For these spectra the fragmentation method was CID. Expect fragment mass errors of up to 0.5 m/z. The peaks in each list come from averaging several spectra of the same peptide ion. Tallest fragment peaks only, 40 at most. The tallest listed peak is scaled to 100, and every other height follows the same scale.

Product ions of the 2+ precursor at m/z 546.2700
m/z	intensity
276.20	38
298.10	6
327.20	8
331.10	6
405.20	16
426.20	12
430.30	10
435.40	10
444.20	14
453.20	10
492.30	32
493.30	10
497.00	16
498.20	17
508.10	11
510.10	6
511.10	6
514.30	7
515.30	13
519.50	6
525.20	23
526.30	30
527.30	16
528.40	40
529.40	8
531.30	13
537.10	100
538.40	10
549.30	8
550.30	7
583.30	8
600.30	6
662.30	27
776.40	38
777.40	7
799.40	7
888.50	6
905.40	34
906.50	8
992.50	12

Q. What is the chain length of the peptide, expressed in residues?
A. Residue count: 10.

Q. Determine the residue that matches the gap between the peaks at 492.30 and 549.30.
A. Taking the difference yields 57.00, in agreement with glycine (G), residue mass 57.02.

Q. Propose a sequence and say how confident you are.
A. VSENLGSETR
Assignment confidence: 99%

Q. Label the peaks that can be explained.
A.
276.20: y2
405.20: y3
492.30: y4
549.30: y5
662.30: y6
776.40: y7
905.40: y8
453.20: y8²⁺
992.50: y9
497.00: y9²⁺
430.30: b4
600.30: b6
531.30: y5-H2O
888.50: y8-NH3
444.20: y8-H2O²⁺
298.10: b3-H2O
525.20: b5-H2O
526.30: b5-NH3
583.30: b6-NH3
799.40: b8-NH3
515.30: a5
537.10: prec-H2O²⁺
493.30: y4 isotope
777.40: y7 isotope
906.50: y8 isotope